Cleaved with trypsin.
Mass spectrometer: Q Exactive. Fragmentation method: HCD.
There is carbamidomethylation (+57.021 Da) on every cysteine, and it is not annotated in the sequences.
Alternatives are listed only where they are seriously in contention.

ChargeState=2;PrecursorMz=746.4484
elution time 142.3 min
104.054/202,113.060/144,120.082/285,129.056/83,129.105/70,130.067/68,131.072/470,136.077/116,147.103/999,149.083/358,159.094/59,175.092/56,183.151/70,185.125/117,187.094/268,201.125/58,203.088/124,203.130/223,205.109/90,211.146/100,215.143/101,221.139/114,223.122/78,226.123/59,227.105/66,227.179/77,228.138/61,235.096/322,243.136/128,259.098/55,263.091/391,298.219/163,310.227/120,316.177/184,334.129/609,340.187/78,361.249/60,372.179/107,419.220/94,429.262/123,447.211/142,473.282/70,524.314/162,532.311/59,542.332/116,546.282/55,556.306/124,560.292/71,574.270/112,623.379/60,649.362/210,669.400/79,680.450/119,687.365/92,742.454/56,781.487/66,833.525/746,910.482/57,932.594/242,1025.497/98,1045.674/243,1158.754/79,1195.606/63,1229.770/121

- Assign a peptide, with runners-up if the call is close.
  MMALLVPLVYTIK
Confidence: almost certain, 99%

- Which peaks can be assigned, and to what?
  {"imm M": 104.054, "y1-H2O": 129.105, "imm Y": 136.077, "a2": 235.096, "b2": 263.091, "b3": 334.129, "y3": 361.249, "a4": 419.220, "b4": 447.211, "internal PLVY": 473.282, "y4": 524.314, "b5": 560.292, "y5": 623.379, "y7": 833.525, "y8": 932.594, "y9": 1045.674, "y10": 1158.754, "y11": 1229.770}

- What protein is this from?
  Cytochrome c1, heme protein, mitochondrial (CYC1, P08574), residues 295 to 307.

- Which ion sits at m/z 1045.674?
  The ion y9 accounts for m/z 1045.674: the last 9 residues (LVPLVYTIK), charge 1+.

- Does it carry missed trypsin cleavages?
  Zero missed sites.

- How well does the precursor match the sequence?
  The m/z should be 746.4375 in theory, so the error is +14.6 ppm.